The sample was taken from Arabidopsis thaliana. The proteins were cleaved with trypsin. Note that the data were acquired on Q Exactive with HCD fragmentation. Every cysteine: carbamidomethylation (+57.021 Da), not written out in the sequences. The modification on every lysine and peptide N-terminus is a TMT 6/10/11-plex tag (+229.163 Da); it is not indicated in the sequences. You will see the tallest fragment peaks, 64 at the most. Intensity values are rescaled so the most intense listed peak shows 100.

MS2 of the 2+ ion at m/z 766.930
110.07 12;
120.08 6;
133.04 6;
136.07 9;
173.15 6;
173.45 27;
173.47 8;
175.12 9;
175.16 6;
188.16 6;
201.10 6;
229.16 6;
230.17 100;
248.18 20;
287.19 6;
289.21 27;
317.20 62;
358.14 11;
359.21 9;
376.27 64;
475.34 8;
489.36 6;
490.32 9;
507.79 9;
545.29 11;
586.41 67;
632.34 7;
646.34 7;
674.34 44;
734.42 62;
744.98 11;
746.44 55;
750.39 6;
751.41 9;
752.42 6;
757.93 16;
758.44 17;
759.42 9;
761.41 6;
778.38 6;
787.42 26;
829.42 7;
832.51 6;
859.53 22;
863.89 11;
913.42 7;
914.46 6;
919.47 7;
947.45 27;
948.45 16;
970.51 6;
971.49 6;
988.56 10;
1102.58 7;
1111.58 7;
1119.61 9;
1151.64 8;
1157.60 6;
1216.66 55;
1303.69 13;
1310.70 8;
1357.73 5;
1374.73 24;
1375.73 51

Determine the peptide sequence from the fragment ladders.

The 2+ precursor ion, m/z 766.930, has neutral mass 1531.845 Da.

y-ion ladder, read starting at the C-terminus, from H2O plus a proton (19.018):
y1 376.27: +357.25 = K(+229.16)
y2 489.36: +113.09 = L/I
y3 586.41: +97.05 = P
y4 746.44: +160.03 = C(+57.02)
y5 859.53: +113.09 = L/I
y6 988.56: +129.03 = E
y7 1119.61: +131.05 = M
y8 1216.66: +97.05 = P
From: last y ion; to: whole peptide (MH+); difference: 316.19 = S with the terminal +229.16

b series, N-terminal residue first, counted from a proton (1.007):
b1 317.20: +316.19 = S with the terminal +229.16
b3 545.29: +228.09 = tentatively M + P, or N + N, order unknown
b4 674.34: +129.05 = E
b5 787.42: +113.08 = L/I
b6 947.45: +160.03 = C(+57.02)
b8 1157.60: +210.15 = tentatively L/I + P, order unknown
Remainder from the last b ion to MH+ minus water: 357.24 = K(+229.16)

The matching sequence is SPMEICPLK, which has a calculated mass of 1531.851 Da. Caveat: nothing in these steps tells L from I.

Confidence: almost certain
Peaks accounted for:
ion	m/z
imm(C(cam))	133.04
intact tag	230.17
a1	289.21
b1	317.20
internal PME	358.14
y1	376.27
y2	489.36
b3	545.29
y3	586.41
a4	646.34
b4	674.34
y4	746.44
prec-H2O++	757.93
a5	759.42
b5	787.42
y5	859.53
b6	947.45
y6	988.56
y7-NH3	1102.58
y7	1119.61
b8	1157.60
y8	1216.66